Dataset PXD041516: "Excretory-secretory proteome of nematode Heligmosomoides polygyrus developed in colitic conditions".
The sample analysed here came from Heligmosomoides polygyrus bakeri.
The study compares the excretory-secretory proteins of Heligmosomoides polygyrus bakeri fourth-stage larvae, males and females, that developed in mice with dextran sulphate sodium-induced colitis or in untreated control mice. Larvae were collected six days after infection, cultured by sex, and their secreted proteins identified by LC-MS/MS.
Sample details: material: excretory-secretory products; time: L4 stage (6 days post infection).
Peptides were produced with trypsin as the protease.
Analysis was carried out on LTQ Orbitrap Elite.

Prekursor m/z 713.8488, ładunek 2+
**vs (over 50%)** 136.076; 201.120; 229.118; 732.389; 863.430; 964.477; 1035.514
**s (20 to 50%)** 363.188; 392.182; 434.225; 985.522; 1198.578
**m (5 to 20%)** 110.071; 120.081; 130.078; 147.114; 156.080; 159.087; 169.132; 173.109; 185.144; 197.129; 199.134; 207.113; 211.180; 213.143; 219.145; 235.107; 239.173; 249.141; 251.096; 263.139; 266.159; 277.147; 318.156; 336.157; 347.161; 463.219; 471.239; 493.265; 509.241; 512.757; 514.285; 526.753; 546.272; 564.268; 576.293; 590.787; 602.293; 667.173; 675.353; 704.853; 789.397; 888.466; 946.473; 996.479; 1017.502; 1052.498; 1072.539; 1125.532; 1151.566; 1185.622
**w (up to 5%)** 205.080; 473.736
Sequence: DLYATMGQIASEK [secure]
Chemical formula: C61H99N15O22S
Share of listed intensity explained: 64%
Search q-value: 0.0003
Residues the ladder does not order: D1-L2, G7-I9, S11-E12
Fragment annotation:
147.114 y1+
363.188 y3+
434.225 y4+
732.389 y7+
863.430 y8+
964.477 y9+
1035.514 y10+
1198.578 y11+
229.118 b2+
392.182 b3+
463.219 b4+
564.268 b5+
946.473 y9-H2O+
473.736 y9-H2O++
1017.502 y10-H2O+
590.787 y11-H2O++
201.120 a2+
207.113 int YA-CO
235.107 int YA
336.157 int YAT
136.076 imm Y